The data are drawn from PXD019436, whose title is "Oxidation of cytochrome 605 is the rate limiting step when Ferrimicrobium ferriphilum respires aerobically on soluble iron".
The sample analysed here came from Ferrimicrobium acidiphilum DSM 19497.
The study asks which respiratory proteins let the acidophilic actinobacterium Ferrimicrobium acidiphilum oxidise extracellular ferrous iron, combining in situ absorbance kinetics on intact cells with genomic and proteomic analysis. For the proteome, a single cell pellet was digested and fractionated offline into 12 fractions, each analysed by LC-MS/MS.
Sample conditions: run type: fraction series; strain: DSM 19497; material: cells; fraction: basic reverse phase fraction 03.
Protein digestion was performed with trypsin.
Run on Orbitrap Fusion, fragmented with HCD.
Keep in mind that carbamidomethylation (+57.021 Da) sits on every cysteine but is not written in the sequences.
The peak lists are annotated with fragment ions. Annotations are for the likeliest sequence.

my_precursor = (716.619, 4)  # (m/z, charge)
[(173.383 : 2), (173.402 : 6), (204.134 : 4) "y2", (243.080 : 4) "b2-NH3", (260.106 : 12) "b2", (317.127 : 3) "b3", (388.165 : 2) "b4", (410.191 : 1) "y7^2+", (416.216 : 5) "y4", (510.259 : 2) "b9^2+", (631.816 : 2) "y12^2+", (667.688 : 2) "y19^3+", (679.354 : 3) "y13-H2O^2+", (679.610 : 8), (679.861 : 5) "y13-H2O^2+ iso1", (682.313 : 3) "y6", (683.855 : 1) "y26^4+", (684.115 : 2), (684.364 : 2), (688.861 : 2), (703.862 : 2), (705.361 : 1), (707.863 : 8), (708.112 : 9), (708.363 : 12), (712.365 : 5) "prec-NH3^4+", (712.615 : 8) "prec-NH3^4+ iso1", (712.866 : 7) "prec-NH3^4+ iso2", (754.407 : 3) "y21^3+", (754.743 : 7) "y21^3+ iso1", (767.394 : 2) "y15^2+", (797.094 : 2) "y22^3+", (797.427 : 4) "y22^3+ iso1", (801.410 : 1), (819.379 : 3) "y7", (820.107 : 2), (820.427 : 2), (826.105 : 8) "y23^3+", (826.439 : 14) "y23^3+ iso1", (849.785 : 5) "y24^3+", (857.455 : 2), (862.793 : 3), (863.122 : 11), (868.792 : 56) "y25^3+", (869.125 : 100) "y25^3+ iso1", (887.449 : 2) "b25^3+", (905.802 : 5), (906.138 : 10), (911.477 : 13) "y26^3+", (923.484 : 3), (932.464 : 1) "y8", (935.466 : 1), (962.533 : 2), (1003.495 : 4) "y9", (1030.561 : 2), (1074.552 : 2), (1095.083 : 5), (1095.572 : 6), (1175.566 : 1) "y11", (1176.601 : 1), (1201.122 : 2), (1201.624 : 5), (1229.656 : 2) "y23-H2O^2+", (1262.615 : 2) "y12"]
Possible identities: {"MQGASQLFRPTLSAISTAAIHHEPDGK": "99%"}
PTMs: none
Calculated mass: 2862.4447 Da
Share of listed intensity explained: 71%
Bonds covered: 17 of 26
Protein: Molybdopterin molybdenumtransferase (moeA, A0A0D8FYS6)
Protein positions: 316-342
Organism: Ferrimicrobium acidiphilum